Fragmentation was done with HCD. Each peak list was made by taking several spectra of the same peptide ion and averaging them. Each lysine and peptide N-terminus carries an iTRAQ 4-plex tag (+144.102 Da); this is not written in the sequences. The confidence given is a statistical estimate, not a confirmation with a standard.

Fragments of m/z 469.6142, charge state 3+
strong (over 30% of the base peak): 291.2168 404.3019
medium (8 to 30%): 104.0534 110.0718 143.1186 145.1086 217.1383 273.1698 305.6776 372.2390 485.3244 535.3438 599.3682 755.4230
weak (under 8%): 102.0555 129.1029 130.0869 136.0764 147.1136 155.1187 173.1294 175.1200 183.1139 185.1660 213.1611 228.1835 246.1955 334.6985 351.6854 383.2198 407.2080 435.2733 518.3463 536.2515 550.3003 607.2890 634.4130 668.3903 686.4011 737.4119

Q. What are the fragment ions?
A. y1 (291.2168), y2 (404.3019), y3 (535.3438), y4 (634.4130), b1 (273.1698), b2 (372.2390), b3 (485.3244), b4 (599.3682), b5 (686.4011), b5-H2O (668.3903), b6-H2O (755.4230), int. VL-CO (185.1660), int. VL (213.1611), imm(M) (104.0534), whole tag (145.1086)

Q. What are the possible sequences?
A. QVLNSSVMIK
Certainty: 99%

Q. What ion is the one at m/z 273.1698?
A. That's b1 at m/z 273.1698, in other words the first residue (Q), charge 1+.

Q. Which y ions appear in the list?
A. y1, y2, y3 and y4.

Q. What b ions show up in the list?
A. b1, b2, b3, b4 and b5.